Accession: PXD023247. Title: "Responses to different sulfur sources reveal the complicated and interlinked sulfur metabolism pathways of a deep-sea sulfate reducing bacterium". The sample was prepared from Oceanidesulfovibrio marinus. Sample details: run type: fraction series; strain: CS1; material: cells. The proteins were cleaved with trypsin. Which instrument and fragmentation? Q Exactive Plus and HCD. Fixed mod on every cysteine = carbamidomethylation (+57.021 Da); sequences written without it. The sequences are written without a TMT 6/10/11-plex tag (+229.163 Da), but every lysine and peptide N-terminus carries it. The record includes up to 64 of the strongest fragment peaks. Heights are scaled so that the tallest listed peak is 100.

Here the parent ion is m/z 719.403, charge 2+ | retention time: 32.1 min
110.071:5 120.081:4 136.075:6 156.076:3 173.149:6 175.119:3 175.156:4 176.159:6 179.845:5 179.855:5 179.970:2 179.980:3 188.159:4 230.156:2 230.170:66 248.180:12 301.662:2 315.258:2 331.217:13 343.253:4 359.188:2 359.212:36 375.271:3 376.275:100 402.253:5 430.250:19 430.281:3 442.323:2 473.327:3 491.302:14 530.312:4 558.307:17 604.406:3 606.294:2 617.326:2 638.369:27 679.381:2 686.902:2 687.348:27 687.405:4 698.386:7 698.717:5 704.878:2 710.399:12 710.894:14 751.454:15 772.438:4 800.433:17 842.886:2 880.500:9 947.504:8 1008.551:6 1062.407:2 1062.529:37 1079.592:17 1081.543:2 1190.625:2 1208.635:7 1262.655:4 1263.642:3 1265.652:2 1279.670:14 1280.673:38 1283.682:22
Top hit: EAQEIFDK, almost certain
Modifications: only the fixed ones
Elemental formula: C59[13C]8H106N12[15N]2O20
Bonds covered: 7 of 7
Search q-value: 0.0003
Termini: one end was not made by the enzyme
Order not fixed by the main ion series: none
Peak annotations:
m/z 120.081: immonium F
m/z 230.170: tag ion
m/z 331.217: a1
m/z 359.212: b1
m/z 376.275: y1
m/z 402.253: a2
m/z 430.250: b2
m/z 491.302: y2
m/z 530.312: a3
m/z 558.307: b3
m/z 638.369: y3
m/z 687.348: b4
m/z 710.399: precursor-H2O++
m/z 710.894: precursor-NH3++
m/z 751.454: y4
m/z 772.438: a5
m/z 800.433: b5
m/z 880.500: y5
m/z 947.504: b6
m/z 1008.551: y6
m/z 1062.529: b7
m/z 1079.592: y7